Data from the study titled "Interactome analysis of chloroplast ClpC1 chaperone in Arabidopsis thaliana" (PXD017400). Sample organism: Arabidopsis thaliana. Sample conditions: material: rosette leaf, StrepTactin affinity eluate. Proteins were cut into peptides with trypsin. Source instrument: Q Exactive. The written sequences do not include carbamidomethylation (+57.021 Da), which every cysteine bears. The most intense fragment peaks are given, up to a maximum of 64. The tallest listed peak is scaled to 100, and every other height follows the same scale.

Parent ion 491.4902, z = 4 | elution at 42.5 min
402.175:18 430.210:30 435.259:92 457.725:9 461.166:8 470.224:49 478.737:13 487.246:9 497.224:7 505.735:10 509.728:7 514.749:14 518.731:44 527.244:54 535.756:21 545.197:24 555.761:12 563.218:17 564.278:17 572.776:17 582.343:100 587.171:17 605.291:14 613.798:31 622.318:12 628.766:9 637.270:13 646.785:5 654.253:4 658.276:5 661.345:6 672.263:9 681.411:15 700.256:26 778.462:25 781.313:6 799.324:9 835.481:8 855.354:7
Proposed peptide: EGNFDLVGNNTPVFFIR with an aluminium ion in place of three protons (+23.958 Da) (unlocalised)
Assignment confidence: 40%
Alternatives: none of these - 60%
Neutral mass: 1961.932 Da
Explained peaks: {"y4+": 582.343, "b5+": 587.171, "a6+": 672.263, "y5+": 681.411, "b6+": 700.256, "y6+": 778.462, "b7-H2O+": 781.313, "b7+": 799.324}